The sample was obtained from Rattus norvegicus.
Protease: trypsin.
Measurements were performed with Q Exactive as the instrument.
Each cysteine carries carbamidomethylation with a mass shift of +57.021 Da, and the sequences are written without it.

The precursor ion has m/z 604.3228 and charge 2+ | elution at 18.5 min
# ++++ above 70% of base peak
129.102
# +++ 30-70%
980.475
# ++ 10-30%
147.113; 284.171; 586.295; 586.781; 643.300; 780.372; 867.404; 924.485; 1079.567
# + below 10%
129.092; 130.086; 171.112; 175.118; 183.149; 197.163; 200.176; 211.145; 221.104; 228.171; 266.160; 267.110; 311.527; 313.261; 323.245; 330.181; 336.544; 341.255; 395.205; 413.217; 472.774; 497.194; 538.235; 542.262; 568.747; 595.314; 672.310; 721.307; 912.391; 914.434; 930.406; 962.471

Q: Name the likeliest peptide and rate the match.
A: KVLSHTEEHK (high)

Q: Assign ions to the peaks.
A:
129.102: y1-H2O
130.086: y1-NH3
147.113: y1
200.176: a2
211.145: b2-NH3
228.171: b2
267.110: int EH
284.171: y2
313.261: a3
323.245: b3-H2O
341.255: b3
395.205: y3-H2O
413.217: y3
542.262: y4
595.314: precursor-H2O^2+
643.300: y5
780.372: y6
867.404: y7
924.485: b8
962.471: y8-H2O
980.475: y8
1079.567: y9